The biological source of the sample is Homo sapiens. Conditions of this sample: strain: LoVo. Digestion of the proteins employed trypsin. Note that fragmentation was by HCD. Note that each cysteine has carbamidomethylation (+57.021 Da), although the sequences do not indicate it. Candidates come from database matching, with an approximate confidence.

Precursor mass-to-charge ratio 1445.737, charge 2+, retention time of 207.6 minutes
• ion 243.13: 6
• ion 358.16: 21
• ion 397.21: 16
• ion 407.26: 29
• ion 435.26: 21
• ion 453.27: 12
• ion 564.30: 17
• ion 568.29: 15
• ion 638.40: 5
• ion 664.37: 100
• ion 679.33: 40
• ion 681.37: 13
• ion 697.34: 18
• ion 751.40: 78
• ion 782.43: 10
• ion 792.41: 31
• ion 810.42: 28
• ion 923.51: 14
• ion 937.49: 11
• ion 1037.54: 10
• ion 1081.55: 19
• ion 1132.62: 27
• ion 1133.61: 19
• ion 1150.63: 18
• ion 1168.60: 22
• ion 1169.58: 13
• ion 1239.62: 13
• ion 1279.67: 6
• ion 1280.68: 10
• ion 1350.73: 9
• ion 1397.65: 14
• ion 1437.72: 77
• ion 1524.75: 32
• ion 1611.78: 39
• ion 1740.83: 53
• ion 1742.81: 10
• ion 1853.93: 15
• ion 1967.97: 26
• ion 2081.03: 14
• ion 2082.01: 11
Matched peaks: {"397.21": "y3 +YSK", "664.37": "y6 +PGL", "751.40": "y7 +S", "937.49": "y9 +SV", "1081.55": "y11 +GS", "1168.60": "y12 +S", "1239.62": "y13 +A", "1437.72": "y15 +PT", "1524.75": "y16 +S", "1611.78": "y17 +S", "1740.83": "y18 +E", "1853.93": "y19 +L", "1967.97": "y20 +N", "2081.03": "y21 +L", "453.27": "b4", "697.34": "b6 +ED", "810.42": "b7 +I", "923.51": "b8 +L", "1037.54": "b9 +N", "1150.63": "b10 +L", "1279.67": "b11 +E", "435.26": "b4-H2O", "564.30": "b5-H2O", "679.33": "b6-H2O", "792.41": "b7-H2O", "1132.62": "b10-H2O", "1133.61": "b10-NH3", "782.43": "a7", "243.13": "internal IE", "358.16": "internal IED", "568.29": "internal PIIED", "681.37": "internal PIIEDI"}
Top hit: EPIIEDILNLESSPTASGSSVSPGLYSK, probability 0.99
Formula: C126H204N30O47
Cleavages seen: 16 of 27
From protein: Fermitin family homolog 1 (FERMT1, Q9BQL6)
Position in protein: 158-185
Protein's organism: Homo sapiens
Order taken from the database: E1-I4, E5-D6, P14-T15, G18-S19, S20-V21, P23-L25, Y26-K28